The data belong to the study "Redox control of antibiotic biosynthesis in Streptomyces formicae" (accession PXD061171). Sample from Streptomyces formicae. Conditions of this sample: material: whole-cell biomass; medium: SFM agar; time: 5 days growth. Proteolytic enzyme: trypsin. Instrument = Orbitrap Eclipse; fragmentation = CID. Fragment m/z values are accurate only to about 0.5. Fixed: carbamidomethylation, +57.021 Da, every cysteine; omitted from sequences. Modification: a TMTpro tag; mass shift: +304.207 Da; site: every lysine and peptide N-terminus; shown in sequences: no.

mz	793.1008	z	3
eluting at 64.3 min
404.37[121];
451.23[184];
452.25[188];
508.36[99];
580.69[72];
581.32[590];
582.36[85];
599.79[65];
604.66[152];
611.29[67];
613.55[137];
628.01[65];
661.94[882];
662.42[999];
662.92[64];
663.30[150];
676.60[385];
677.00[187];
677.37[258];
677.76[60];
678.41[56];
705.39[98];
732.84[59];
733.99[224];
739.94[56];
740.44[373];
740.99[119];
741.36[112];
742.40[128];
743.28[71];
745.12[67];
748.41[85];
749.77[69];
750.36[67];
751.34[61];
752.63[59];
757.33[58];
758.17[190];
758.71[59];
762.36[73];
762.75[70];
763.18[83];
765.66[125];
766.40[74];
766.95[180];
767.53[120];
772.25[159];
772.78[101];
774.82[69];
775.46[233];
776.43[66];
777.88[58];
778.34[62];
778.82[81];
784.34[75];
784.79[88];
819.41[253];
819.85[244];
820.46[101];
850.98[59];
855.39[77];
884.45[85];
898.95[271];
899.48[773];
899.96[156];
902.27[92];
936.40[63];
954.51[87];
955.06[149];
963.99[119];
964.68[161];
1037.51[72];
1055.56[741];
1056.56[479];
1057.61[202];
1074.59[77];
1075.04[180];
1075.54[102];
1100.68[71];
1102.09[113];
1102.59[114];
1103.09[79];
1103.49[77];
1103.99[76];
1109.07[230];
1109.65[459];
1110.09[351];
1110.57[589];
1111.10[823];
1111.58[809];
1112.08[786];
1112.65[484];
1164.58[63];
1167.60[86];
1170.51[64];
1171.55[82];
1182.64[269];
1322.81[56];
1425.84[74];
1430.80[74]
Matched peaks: 451.23: y1 +K, 611.29: y2 +C, 740.44: y3 +E, 855.39: y4 +D, 1055.56: y6 +SI, 1170.51: y7 +N[Deamidated], 899.48: y10(2+) +PPK, 452.25: b1 +F, 581.32: b2 +E, 775.46: b4 +PP, 604.66: b5(2+) +K, 1322.81: b6 +N[Deamidated], 661.94: b6(2+), 705.39: b7(2+) +S, 819.41: b9(2+) +ID, 884.45: b10(2+) +E, 1037.51: y6-H2O, 963.99: b11(2+) or y11(2+), 582.36: b2 13C, 776.43: b4 13C, 1056.56: y6 13C
Peptide: FEPPKN[Deamidated]SIDECK
Conf.: near certain
Modified residues: deamidation on N6 | Theoretical neutral mass: 2376.2817 Da | Precursor mass error: -0.5 ppm | Backbone bonds with an ion: 10 of 11 | Protein match: DNA-directed RNA polymerase subunit beta (rpoB, A0A291QE99) | Residues: 100-111